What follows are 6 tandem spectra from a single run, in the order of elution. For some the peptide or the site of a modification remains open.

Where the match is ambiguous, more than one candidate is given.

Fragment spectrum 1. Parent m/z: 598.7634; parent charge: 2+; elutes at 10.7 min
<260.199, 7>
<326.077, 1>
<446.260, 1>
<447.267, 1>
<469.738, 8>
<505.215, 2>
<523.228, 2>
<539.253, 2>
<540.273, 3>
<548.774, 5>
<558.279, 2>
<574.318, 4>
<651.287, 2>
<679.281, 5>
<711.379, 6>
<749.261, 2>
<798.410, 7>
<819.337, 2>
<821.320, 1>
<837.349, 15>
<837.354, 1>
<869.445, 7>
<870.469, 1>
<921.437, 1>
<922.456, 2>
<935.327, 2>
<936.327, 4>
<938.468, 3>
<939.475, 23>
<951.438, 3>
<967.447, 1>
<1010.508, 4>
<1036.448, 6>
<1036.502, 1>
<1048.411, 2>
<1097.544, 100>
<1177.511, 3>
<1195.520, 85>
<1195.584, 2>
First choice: no reliable match
Observed mass: 1195.512 Da

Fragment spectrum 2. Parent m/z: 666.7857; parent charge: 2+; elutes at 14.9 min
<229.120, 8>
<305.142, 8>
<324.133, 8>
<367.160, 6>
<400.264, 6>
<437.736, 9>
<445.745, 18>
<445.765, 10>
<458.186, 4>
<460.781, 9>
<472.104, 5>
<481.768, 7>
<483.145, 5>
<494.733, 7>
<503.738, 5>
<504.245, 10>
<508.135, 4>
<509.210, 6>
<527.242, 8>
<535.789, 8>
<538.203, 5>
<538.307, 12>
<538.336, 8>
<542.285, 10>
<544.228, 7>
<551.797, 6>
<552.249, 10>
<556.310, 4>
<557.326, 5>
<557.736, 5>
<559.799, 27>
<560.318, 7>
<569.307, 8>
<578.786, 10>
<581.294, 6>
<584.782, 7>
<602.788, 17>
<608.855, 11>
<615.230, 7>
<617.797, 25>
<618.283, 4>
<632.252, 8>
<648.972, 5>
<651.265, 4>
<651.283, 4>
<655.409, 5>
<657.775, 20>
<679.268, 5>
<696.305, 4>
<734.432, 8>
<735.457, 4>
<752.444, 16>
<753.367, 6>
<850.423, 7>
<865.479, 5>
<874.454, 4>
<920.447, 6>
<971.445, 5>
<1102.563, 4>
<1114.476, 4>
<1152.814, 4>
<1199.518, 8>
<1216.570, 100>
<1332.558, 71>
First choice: LDSS[Phospho]PVSS[Phospho]PRK
How sure: fairly confident
Competing matches: LDS[Phospho]SPVSS[Phospho]PRK (doubtful); LDSS[Phospho]PVS[Phospho]SPRK (doubtful)
Calculated mass: 1331.5524 Da; From protein: Zinc finger C3H1 domain-containing protein (ZFC3H1, O60293); Observed mass: 1331.557 Da
Identified fragments (first sequence):
<229.120, 8> = b2
<305.142, 8> = ?
<324.133, 8> = ?
<367.160, 6> = ?
<400.264, 6> = y3
<437.736, 9> = ?
<445.745, 18> = ?
<445.765, 10> = ?
<458.186, 4> = ?
<460.781, 9> = ?
<472.104, 5> = ?
<481.768, 7> = ?
<483.145, 5> = b4
<494.733, 7> = ?
<503.738, 5> = y9-H3PO4++
<504.245, 10> = ?
<508.135, 4> = ?
<509.210, 6> = y8++
<527.242, 8> = ?
<535.789, 8> = ?
<538.203, 5> = ?
<538.307, 12> = ?
<538.336, 8> = ?
<542.285, 10> = ?
<544.228, 7> = ?
<551.797, 6> = ?
<552.249, 10> = ?
<556.310, 4> = y5-H3PO4
<557.326, 5> = ?
<557.736, 5> = ?
<559.799, 27> = ?
<560.318, 7> = ?
<569.307, 8> = ?
<578.786, 10> = ?
<581.294, 6> = b6-H3PO4
<584.782, 7> = ?
<602.788, 17> = ?
<608.855, 11> = ?
<615.230, 7> = ?
<617.797, 25> = prec-H3PO4++
<618.283, 4> = ?
<632.252, 8> = ?
<648.972, 5> = ?
<651.265, 4> = ?
<651.283, 4> = ?
<655.409, 5> = ?
<657.775, 20> = prec-H2O++
<679.268, 5> = b6
<696.305, 4> = ?
<734.432, 8> = ?
<735.457, 4> = ?
<752.444, 16> = y7-H3PO4
<753.367, 6> = y6
<850.423, 7> = y7
<865.479, 5> = ?
<874.454, 4> = ?
<920.447, 6> = ?
<971.445, 5> = ?
<1102.563, 4> = ?
<1114.476, 4> = ?
<1152.814, 4> = ?
<1199.518, 8> = ?
<1216.570, 100> = ?
<1332.558, 71> = prec

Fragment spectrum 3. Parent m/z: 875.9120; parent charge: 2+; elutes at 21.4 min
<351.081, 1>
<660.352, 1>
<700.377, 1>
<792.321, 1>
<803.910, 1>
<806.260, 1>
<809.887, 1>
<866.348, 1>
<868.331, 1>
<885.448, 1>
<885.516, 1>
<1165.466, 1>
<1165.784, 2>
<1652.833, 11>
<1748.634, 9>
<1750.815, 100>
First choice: RVTNDIS[Phospho]PESSPGVGR
How sure: tentative
Competing matches: RVT[Phospho]NDISPESSPGVGR (doubtful)
Observed mass: 1749.809 Da
Identified fragments (first sequence):
<351.081, 1> = ?
<660.352, 1> = ?
<700.377, 1> = ?
<792.321, 1> = ?
<803.910, 1> = ?
<806.260, 1> = ?
<809.887, 1> = ?
<866.348, 1> = ?
<868.331, 1> = ?
<885.448, 1> = y9
<885.516, 1> = ?
<1165.466, 1> = ?
<1165.784, 2> = ?
<1652.833, 11> = ?
<1748.634, 9> = ?
<1750.815, 100> = prec

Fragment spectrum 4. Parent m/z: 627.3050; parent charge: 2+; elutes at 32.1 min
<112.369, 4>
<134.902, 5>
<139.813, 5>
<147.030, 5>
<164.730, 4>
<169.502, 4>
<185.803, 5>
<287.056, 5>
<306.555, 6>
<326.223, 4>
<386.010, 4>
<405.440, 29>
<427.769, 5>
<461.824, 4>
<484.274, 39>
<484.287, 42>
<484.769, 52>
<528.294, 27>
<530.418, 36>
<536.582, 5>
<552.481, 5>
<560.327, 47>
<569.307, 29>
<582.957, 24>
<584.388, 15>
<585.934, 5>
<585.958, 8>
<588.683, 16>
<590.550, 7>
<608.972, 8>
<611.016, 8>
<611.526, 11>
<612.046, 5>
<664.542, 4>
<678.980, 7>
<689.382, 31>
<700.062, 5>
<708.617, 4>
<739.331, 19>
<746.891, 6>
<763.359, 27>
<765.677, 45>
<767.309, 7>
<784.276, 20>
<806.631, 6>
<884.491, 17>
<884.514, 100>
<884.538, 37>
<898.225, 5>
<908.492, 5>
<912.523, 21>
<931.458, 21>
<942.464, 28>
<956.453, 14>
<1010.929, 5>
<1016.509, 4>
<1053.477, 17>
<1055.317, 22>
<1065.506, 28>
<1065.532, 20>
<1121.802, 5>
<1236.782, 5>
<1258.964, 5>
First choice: TST[Phospho]PTTDLPIK
How sure: fairly confident
Calculated mass: 1252.5952 Da; From protein: DNA-binding protein SATB2 (SATB2, Q9UPW6); Observed mass: 1252.595 Da
Identified fragments:
<112.369, 4> = ?
<134.902, 5> = ?
<139.813, 5> = ?
<147.030, 5> = ?
<164.730, 4> = ?
<169.502, 4> = ?
<185.803, 5> = ?
<287.056, 5> = ?
<306.555, 6> = ?
<326.223, 4> = ?
<386.010, 4> = ?
<405.440, 29> = ?
<427.769, 5> = ?
<461.824, 4> = ?
<484.274, 39> = y9-H3PO4++
<484.287, 42> = ?
<484.769, 52> = ?
<528.294, 27> = ?
<530.418, 36> = ?
<536.582, 5> = ?
<552.481, 5> = ?
<560.327, 47> = ?
<569.307, 29> = ?
<582.957, 24> = ?
<584.388, 15> = ?
<585.934, 5> = ?
<585.958, 8> = ?
<588.683, 16> = ?
<590.550, 7> = ?
<608.972, 8> = ?
<611.016, 8> = ?
<611.526, 11> = ?
<612.046, 5> = ?
<664.542, 4> = ?
<678.980, 7> = ?
<689.382, 31> = ?
<700.062, 5> = ?
<708.617, 4> = ?
<739.331, 19> = ?
<746.891, 6> = ?
<763.359, 27> = ?
<765.677, 45> = ?
<767.309, 7> = ?
<784.276, 20> = b7
<806.631, 6> = ?
<884.491, 17> = ?
<884.514, 100> = y8
<884.538, 37> = ?
<898.225, 5> = ?
<908.492, 5> = ?
<912.523, 21> = ?
<931.458, 21> = ?
<942.464, 28> = ?
<956.453, 14> = ?
<1010.929, 5> = ?
<1016.509, 4> = ?
<1053.477, 17> = ?
<1055.317, 22> = ?
<1065.506, 28> = ?
<1065.532, 20> = y9
<1121.802, 5> = ?
<1236.782, 5> = ?
<1258.964, 5> = ?

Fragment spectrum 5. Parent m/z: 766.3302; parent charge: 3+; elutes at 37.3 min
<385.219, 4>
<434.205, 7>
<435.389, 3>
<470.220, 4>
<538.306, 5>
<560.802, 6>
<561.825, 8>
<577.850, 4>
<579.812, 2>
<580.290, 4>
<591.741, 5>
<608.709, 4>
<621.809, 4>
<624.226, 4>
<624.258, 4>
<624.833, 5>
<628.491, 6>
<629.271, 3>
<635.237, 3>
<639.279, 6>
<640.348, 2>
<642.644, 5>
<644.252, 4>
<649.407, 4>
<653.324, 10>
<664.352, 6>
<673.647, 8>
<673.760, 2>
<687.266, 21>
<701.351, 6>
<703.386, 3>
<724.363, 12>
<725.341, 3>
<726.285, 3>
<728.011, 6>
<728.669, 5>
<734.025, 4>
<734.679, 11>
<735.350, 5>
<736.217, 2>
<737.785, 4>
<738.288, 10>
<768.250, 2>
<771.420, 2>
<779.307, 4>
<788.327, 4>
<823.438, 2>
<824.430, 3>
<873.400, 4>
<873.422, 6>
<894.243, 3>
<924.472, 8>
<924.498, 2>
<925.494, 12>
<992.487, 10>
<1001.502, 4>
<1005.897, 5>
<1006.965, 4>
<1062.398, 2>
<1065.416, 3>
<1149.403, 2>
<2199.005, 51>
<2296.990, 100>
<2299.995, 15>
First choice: T[Phospho]DGSIS[Phospho]GDRQPVTVADYISR
How sure: tentative
Competing matches: TDGS[Phospho]IS[Phospho]GDRQPVTVADYISR (doubtful); T[Phospho]DGS[Phospho]ISGDRQPVTVADYISR (doubtful)
From protein: RNA-binding protein FXR2 (FXR2, P51116); Observed mass: 2295.969 Da
Identified fragments (first sequence):
<385.219, 4> = ?
<434.205, 7> = ?
<435.389, 3> = ?
<470.220, 4> = ?
<538.306, 5> = y4
<560.802, 6> = y10++
<561.825, 8> = ?
<577.850, 4> = ?
<579.812, 2> = ?
<580.290, 4> = ?
<591.741, 5> = ?
<608.709, 4> = ?
<621.809, 4> = ?
<624.226, 4> = ?
<624.258, 4> = ?
<624.833, 5> = y11++
<628.491, 6> = ?
<629.271, 3> = ?
<635.237, 3> = ?
<639.279, 6> = ?
<640.348, 2> = ?
<642.644, 5> = ?
<644.252, 4> = ?
<649.407, 4> = ?
<653.324, 10> = y5
<664.352, 6> = ?
<673.647, 8> = ?
<673.760, 2> = ?
<687.266, 21> = b12++
<701.351, 6> = ?
<703.386, 3> = ?
<724.363, 12> = y6
<725.341, 3> = ?
<726.285, 3> = ?
<728.011, 6> = ?
<728.669, 5> = ?
<734.025, 4> = ?
<734.679, 11> = ?
<735.350, 5> = ?
<736.217, 2> = ?
<737.785, 4> = b13++
<738.288, 10> = ?
<768.250, 2> = ?
<771.420, 2> = ?
<779.307, 4> = ?
<788.327, 4> = ?
<823.438, 2> = y7
<824.430, 3> = ?
<873.400, 4> = ?
<873.422, 6> = ?
<894.243, 3> = ?
<924.472, 8> = y8
<924.498, 2> = ?
<925.494, 12> = ?
<992.487, 10> = ?
<1001.502, 4> = ?
<1005.897, 5> = ?
<1006.965, 4> = ?
<1062.398, 2> = ?
<1065.416, 3> = ?
<1149.403, 2> = ?
<2199.005, 51> = ?
<2296.990, 100> = prec
<2299.995, 15> = ?

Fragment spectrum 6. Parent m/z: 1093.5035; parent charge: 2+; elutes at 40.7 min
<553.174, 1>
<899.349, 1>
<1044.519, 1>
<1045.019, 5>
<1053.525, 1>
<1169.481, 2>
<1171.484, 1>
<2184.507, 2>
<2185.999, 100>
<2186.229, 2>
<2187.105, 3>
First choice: RGS[Phospho]GDTSSLIDPDTSLSELR
How sure: tentative
Competing matches: RGSGDTSS[Phospho]LIDPDTSLSELR (doubtful); RGSGDTS[Phospho]SLIDPDTSLSELR (doubtful)
Observed mass: 2184.992 Da
Identified fragments (first sequence):
<553.174, 1> = b5
<899.349, 1> = ?
<1044.519, 1> = prec-H3PO4++
<1045.019, 5> = ?
<1053.525, 1> = ?
<1169.481, 2> = b11
<1171.484, 1> = ?
<2184.507, 2> = ?
<2185.999, 100> = prec
<2186.229, 2> = ?
<2187.105, 3> = ?

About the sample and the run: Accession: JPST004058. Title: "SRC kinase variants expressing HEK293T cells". organism=Homo sapiens. Conditions of this sample: strain: HEK293T; material: cell lysate; extract: TiO2 phosphopeptide enrichment. Proteolysis: trypsin.